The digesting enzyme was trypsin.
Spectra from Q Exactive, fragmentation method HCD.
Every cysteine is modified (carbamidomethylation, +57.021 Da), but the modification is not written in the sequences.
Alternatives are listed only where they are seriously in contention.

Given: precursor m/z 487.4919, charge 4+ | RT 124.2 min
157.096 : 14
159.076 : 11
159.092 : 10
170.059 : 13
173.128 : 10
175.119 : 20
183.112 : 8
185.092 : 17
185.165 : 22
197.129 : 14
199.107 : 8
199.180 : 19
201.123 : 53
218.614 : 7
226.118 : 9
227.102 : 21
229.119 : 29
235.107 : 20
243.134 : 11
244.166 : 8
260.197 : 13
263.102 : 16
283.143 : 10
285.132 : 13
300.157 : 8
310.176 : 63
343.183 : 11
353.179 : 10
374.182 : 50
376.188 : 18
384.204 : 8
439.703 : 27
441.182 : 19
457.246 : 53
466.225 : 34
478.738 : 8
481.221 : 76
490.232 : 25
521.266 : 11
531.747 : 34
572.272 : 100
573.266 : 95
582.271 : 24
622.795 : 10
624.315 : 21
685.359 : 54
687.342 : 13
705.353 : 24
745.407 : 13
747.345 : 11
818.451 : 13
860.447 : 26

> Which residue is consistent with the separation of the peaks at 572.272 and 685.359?
Between the peaks lies a gap of 113.087, matching leucine or isoleucine (L/I), for which the residue mass is 113.084.

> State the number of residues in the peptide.
16 residues in total.

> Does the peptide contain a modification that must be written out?
No modification to report.

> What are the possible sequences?
SPHFVHPEMTVLDFYK (almost certain, 99%)

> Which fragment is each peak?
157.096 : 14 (a(2))
159.076 : 11 (?)
159.092 : 10 (?)
170.059 : 13 (?)
173.128 : 10 (internal TV-CO)
175.119 : 20 (?)
183.112 : 8 (internal TV-H2O)
185.092 : 17 (b(2))
185.165 : 22 (?)
197.129 : 14 (?)
199.107 : 8 (internal PE-CO)
199.180 : 19 (?)
201.123 : 53 (internal TV)
218.614 : 7 (?)
226.118 : 9 (?)
227.102 : 21 (internal PE)
229.119 : 29 (internal LD)
235.107 : 20 (internal DF-CO)
243.134 : 11 (?)
244.166 : 8 (?)
260.197 : 13 (?)
263.102 : 16 (internal DF)
283.143 : 10 (?)
285.132 : 13 (?)
300.157 : 8 (?)
310.176 : 63 (y(2))
343.183 : 11 (y(5) 2+)
353.179 : 10 (b(6) 2+)
374.182 : 50 (?)
376.188 : 18 (internal LDF)
384.204 : 8 (y(6)-NH3 2+)
439.703 : 27 (?)
441.182 : 19 (?)
457.246 : 53 (y(3))
466.225 : 34 (b(8) 2+)
478.738 : 8 (?)
481.221 : 76 (?)
490.232 : 25 (?)
521.266 : 11 (internal HFVH)
531.747 : 34 (b(9) 2+)
572.272 : 100 (y(4))
573.266 : 95 (b(10)-H2O 2+)
582.271 : 24 (b(10) 2+)
622.795 : 10 (b(11)-H2O 2+)
624.315 : 21 (?)
685.359 : 54 (y(5))
687.342 : 13 (b(6)-H2O)
705.353 : 24 (b(6))
745.407 : 13 (?)
747.345 : 11 (?)
818.451 : 13 (?)
860.447 : 26 (?)

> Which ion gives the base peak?
At m/z 572.272: y(4), corresponding to the last 4 residues (DFYK), charge 1+.

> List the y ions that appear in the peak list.
y2, y3, y4 and y5.